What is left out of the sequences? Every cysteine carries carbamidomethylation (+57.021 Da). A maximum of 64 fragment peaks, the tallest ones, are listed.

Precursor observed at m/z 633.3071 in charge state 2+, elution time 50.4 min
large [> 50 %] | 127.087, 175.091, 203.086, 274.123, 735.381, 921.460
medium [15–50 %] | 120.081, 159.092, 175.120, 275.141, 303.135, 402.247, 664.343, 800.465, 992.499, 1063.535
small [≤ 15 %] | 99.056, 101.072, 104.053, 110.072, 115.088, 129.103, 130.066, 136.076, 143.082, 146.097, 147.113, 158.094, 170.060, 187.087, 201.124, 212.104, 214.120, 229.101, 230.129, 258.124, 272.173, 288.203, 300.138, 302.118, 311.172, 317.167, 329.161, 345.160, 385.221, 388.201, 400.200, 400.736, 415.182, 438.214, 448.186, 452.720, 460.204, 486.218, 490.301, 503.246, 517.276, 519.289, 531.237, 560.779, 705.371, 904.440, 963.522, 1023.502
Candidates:
  AMAAWAFDNIR (confidence 99%)
PTMs: none
Molecular formula: C57H84N16O15S
Matched intensity: 71%
Bond coverage: 9 of 10
Protein's organism: Gibberella zeae
Observed mass: 1264.600 Da
Peak assignments: 175.120 = y1; 288.203 = y2; 402.247 = y3; 517.276 = y4; 664.343 = y5; 735.381 = y6; 921.460 = y7; 992.499 = y8; 1063.535 = y9; 203.086 = b2; 274.123 = b3; 345.160 = b4; 531.237 = b5; 158.094 = y1-NH3; 385.221 = y3-NH3; 904.440 = y7-NH3; 452.720 = y7-NH3 2+; 175.091 = a2; 317.167 = a4; 503.246 = a5; 115.088 = int AA-CO; 143.082 = int AA; 230.129 = int AW-CO; 258.124 = int AW; 329.161 = int AAW; 400.200 = int AAWA; 448.186 = int AFDN; 460.204 = int MAAW; 104.053 = immonium M; 120.081 = immonium F; 159.092 = immonium W

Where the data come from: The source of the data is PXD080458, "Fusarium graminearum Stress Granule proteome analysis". The sample was sourced from Fusarium graminearum. Sample conditions: extract: stress granule-enriched fraction. Proteins were proteolysed with trypsin. Instrument = Q Exactive.